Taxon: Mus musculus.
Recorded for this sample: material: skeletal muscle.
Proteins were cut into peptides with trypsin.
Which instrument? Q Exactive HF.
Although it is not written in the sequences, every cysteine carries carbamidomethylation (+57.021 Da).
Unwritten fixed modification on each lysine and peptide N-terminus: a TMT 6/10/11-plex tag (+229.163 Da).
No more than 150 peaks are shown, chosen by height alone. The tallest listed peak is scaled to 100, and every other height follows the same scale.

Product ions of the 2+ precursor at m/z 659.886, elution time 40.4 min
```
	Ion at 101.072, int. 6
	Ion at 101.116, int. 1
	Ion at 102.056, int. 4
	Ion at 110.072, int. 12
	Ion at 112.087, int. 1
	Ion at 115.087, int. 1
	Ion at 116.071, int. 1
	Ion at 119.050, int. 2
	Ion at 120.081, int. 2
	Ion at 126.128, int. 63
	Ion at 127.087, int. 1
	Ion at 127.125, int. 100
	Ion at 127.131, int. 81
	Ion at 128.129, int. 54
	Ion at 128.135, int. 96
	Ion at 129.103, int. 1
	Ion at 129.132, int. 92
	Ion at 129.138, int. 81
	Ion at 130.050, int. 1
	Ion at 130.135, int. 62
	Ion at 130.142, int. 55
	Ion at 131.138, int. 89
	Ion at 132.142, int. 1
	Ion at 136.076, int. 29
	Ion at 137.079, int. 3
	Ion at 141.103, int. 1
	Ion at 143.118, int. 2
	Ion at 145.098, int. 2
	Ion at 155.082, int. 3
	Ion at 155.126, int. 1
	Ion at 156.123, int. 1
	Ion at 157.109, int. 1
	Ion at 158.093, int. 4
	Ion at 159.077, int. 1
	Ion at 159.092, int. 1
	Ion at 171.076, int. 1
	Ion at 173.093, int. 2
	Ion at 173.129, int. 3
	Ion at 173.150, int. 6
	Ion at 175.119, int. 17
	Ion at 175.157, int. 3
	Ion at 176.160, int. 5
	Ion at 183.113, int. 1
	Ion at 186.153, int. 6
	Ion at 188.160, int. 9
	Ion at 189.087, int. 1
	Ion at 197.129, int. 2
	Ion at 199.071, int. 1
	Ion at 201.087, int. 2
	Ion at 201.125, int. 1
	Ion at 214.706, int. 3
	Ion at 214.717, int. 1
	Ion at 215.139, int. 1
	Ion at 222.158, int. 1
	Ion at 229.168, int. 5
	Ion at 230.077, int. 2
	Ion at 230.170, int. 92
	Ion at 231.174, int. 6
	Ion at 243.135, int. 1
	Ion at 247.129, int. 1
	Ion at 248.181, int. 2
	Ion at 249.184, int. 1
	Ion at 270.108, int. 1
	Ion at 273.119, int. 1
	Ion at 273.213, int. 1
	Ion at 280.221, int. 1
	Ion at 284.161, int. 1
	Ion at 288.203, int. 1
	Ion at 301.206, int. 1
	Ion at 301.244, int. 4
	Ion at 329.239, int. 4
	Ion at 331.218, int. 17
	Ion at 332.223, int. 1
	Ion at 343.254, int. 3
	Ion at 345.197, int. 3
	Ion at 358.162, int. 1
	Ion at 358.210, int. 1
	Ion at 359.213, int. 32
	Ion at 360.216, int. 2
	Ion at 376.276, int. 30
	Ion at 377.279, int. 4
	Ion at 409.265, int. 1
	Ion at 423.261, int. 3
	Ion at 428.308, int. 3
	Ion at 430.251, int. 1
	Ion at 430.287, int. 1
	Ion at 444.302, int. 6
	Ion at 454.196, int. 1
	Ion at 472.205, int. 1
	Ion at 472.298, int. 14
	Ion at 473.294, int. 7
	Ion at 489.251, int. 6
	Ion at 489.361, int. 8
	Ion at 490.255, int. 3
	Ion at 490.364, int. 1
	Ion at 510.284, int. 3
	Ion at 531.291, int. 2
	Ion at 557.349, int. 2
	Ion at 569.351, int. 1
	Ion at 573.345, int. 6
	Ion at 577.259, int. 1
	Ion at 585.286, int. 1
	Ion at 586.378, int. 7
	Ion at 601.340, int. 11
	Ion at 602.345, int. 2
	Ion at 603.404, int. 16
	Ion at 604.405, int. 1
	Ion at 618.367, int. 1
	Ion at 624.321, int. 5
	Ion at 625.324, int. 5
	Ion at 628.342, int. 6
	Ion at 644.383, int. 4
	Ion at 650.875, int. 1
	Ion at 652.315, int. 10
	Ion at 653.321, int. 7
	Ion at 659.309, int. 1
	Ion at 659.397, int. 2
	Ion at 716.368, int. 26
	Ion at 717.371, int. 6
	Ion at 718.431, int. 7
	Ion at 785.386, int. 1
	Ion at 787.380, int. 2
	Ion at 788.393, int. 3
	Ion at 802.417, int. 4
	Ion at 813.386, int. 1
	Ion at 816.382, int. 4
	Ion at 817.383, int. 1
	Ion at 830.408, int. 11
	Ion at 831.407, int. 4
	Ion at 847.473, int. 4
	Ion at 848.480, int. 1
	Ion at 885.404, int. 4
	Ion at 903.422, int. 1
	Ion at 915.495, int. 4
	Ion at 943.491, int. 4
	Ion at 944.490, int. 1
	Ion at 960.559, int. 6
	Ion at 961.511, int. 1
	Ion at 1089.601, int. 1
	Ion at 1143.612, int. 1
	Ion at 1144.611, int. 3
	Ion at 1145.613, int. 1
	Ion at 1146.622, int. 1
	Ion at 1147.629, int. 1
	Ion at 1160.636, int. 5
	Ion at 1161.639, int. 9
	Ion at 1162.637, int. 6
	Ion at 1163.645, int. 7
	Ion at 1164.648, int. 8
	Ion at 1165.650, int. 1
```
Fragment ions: 102.056 is imm(E), 126.128 is reporter ion, 127.125 is reporter ion, 127.131 is reporter ion, 128.129 is reporter ion, 128.135 is reporter ion, 129.132 is reporter ion, 129.138 is reporter ion, 130.135 is reporter ion, 130.142 is reporter ion, 131.138 is reporter ion, 132.142 is reporter ion M+1, 230.170 is intact tag, 231.174 is intact tag M+1, 331.218 is a1, 332.223 is a1 M+1, 358.162 is internal LED, 359.213 is b1, 360.216 is b1 M+1, 376.276 is y1, 377.279 is y1 M+1, 444.302 is a2, 472.205 is internal LEDN, 472.298 is b2, 489.361 is y2, 490.364 is y2 M+1, 573.345 is a3, 586.378 is y3-NH3, 601.340 is b3, 602.345 is b3 M+1, 603.404 is y3, 604.405 is y3 M+1, 650.875 is precursor-H2O^2+, 716.368 is b4, 717.371 is b4 M+1, 718.431 is y4, 802.417 is a5, 813.386 is b5-NH3, 830.408 is b5, 831.407 is b5 M+1, 847.473 is y5, 848.480 is y5 M+1, 915.495 is a6, 943.491 is b6, 944.490 is b6 M+1, 960.559 is y6
Match: ELEDNLK, probability 0.99
Mods: only the fixed ones
Molecular formula: C52[13C]8H101N11[15N]2O19
Theoretical neutral mass: 1317.7546 Da
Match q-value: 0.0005
Species: Mus musculus
Measured neutral mass: 1317.757 Da
Residues whose order the peaks leave open: none